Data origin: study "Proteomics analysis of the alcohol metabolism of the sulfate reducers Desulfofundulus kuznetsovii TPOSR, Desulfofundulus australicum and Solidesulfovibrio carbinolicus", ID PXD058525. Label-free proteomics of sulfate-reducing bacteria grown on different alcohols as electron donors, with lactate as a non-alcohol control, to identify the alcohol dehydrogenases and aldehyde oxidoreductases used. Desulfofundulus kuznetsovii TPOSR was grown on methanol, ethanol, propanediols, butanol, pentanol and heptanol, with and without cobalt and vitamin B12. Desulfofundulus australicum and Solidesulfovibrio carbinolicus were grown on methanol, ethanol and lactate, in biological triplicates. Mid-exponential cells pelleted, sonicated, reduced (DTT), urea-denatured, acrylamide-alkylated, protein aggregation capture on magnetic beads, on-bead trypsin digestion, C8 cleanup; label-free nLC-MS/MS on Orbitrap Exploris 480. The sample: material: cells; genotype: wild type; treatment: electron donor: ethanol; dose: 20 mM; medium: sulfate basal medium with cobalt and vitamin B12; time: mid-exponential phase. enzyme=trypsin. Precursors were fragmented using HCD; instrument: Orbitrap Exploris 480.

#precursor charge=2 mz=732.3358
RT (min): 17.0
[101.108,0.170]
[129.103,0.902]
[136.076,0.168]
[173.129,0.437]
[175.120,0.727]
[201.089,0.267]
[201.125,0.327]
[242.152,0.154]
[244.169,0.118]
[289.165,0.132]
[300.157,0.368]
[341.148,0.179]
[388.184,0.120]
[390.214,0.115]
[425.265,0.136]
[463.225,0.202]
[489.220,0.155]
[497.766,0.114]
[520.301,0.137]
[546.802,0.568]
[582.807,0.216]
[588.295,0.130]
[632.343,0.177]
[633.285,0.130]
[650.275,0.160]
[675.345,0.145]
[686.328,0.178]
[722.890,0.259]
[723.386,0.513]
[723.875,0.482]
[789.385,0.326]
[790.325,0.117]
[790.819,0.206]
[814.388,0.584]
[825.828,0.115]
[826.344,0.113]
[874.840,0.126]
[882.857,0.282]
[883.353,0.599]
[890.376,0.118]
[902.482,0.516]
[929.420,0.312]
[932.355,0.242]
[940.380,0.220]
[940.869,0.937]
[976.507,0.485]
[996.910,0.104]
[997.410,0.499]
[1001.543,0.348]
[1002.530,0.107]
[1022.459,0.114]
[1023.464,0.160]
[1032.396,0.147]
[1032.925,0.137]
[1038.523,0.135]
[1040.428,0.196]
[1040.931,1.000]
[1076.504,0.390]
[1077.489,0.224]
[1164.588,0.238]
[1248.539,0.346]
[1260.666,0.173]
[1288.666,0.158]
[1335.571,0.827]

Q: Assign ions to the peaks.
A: y1+ 175.120; y5+ 686.328; y7+ 814.388; y8+ 929.420; y11+ 1248.539; y12+ 1335.571; b4+ 388.184; b6+ 650.275; a1+ 101.108; imm. Y 136.076

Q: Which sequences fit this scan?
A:
1. KSGDFDGAANYYR [firm, 99%]
Probably mixed in: AEVYVLNKEEGGR/2 at m/z 732.38, with b2+ 201.089; y3+ 289.165; b3+ 300.157; b4+ 463.225; y6+ 675.345; y7+ 789.385; y9+ 1001.543